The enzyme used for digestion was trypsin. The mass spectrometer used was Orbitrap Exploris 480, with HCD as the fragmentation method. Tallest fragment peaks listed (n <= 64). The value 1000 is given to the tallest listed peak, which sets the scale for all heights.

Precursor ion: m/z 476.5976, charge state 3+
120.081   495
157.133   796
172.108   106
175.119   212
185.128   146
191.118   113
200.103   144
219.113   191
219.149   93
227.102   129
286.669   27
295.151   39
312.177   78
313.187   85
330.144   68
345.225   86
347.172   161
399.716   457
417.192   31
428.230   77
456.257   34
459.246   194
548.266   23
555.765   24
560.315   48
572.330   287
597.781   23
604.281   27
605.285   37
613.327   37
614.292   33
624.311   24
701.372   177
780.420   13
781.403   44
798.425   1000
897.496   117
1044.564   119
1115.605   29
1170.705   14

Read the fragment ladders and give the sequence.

The uncharged mass of the precursor at m/z 476.5976 (3+) is 1426.771 Da.

The y series goes from the C-terminus, and its starting value is water plus a proton (19.018):
y1 175.119: +156.101 = R
y2 312.177: +137.058 = H
y3 459.246: +147.069 = F
y4 572.330: +113.084 = L/I
y5 701.372: +129.042 = E
y6 798.425: +97.053 = P
y7 897.496: +99.071 = V
y8 1044.564: +147.068 = F
y9 1115.605: +71.041 = A
Delta mass, final y ion to intact peptide (MH+): 312.17 = an unresolved gap

b series | from N-terminus | start H+ (1.007):
b2 185.128: +184.121 = perhaps A + L/I (order unknown)
b3 313.187: +128.059 = Q

That gives (184.121 Da)QAFVPELFHR; these steps do not settle the rest. I and L are not distinguished.

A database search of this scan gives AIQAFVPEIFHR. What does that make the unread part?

AI weighs 184.121, for the gap of 184.121.
The peptide's calculated mass is 1426.772 Da.

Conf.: near certain
Ions assigned: y6 at 798.43, a2 at 157.13, Imm-F at 120.08, y6++ at 399.72, y4 at 572.33, y1 at 175.12, y3 at 459.25, int(AF) at 219.11, y5 at 701.37, int(QAF) at 347.17, b2 at 185.13, int(QA) at 200.10, int(PE) at 227.10, y8 at 1044.56, y7 at 897.50, int(AF-CO) at 191.12, int(QA-CO) at 172.11, b3 at 313.19, y2 at 312.18, y6-NH3 at 781.40, y2-NH3 at 295.15, y9 at 1115.61, y4++ at 286.67, int(PEIFH) at 624.31, y6-H2O at 780.42